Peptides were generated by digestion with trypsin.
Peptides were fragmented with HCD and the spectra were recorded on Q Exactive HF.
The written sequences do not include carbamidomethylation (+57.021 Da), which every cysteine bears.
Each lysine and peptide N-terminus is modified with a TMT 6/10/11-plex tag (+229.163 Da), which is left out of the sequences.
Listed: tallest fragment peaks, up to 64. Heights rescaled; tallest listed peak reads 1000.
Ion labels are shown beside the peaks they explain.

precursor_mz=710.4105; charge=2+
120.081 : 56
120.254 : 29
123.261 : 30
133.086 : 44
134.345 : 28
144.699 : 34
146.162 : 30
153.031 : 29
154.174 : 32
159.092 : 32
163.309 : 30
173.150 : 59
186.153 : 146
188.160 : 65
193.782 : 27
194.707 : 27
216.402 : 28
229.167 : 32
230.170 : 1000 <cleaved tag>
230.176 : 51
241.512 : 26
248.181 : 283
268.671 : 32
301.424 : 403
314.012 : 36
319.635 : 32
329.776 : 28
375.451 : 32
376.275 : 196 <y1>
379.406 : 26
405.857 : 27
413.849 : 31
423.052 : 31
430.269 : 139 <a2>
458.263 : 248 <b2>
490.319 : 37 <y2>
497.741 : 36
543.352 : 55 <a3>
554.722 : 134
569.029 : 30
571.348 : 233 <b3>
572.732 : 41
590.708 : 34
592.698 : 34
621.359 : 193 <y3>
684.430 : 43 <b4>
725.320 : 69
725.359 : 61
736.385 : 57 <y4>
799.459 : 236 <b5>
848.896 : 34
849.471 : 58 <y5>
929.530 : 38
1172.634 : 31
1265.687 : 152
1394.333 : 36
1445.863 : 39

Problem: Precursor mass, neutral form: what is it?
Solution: Neutral mass: 1418.806 Da; formula: (m/z − 1.00728) × 2.

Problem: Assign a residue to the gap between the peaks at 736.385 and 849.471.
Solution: The gap amounts to 113.086; the matching residue is leucine or isoleucine (L/I) at residue mass 113.084.

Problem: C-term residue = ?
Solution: Lysine, written K.

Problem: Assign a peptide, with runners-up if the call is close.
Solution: PMLIDMNK
Assignment confidence: 99%
Next best: -

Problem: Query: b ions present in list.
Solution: b2, b3, b4 and b5.

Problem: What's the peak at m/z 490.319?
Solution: The identity of the m/z 490.319 peak is y2: the last 2 residues (NK), charge 1+.

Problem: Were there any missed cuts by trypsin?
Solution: The peptide contains none.

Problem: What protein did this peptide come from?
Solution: Plectin (Plec, Q9QXS1), residues 350 to 357.